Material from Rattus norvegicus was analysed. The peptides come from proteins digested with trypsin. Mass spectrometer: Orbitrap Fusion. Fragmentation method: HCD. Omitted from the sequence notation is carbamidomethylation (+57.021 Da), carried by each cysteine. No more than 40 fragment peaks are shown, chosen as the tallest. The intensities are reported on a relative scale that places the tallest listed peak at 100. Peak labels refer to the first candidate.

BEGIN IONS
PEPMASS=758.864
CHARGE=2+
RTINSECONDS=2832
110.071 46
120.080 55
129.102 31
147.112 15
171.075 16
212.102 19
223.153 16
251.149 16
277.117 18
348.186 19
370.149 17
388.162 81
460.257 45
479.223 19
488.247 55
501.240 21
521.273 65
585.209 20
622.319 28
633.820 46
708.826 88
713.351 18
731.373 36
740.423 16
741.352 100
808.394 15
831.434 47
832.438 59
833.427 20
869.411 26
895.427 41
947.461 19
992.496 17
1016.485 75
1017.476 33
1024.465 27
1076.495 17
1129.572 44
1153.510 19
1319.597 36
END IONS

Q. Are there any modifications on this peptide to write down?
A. No, there is none to report.

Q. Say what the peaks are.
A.
- 388.162: b3
- 1016.485: y8
- 120.080: imm(F)
- 110.071: imm(H)
- 633.820: y10^2+
- 1129.572: y9
- 129.102: y1-18
- 869.411: y7
- 501.240: b4
- 479.223: y4
- 348.186: y3
- 370.149: b3-18
- 147.112: y1

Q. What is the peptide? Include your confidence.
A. SYHIFYQVMSNK
How sure: very strong